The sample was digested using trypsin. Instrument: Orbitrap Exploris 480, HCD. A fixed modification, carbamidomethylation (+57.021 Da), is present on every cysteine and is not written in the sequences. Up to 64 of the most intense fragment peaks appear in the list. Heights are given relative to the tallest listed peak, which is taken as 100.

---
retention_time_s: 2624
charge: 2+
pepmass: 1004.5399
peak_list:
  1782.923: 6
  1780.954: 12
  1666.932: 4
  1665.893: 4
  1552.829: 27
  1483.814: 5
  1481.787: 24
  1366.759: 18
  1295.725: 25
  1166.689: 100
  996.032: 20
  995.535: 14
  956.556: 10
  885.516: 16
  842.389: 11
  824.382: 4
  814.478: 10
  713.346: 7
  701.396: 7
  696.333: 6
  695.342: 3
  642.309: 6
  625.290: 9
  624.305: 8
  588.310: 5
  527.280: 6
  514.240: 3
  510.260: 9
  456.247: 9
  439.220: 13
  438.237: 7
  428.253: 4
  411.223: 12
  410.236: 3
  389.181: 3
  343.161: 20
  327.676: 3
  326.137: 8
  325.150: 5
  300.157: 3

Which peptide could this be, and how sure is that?
QVDIADAEPLAALLNEVAR
Confidence: 99%

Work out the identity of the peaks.
internal-DIA = 300.16; b3-H2O = 325.15; b3-NH3 = 326.14; b3 = 343.16; internal-AEPL = 411.22; a4 = 428.25; b4-H2O = 438.24; b4-NH3 = 439.22; b4 = 456.25; b5-NH3 = 510.26; b5 = 527.28; y5 = 588.31; b6-H2O = 624.31; b6-NH3 = 625.29; b6 = 642.31; b7-H2O = 695.34; b7-NH3 = 696.33; y6 = 701.40; b7 = 713.35; y7 = 814.48; b8-H2O = 824.38; b8 = 842.39; y8 = 885.52; y9 = 956.56; p-H2O^2+ = 995.54; p-NH3^2+ = 996.03; y11 = 1166.69; y12 = 1295.73; y13 = 1366.76; y14 = 1481.79; y15 = 1552.83; y16 = 1665.89; y17 = 1780.95

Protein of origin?
Non-ribosomal peptide synthase/polyketide synthase (MXAN_4299, Q1D4E9), residues 2643 to 2661.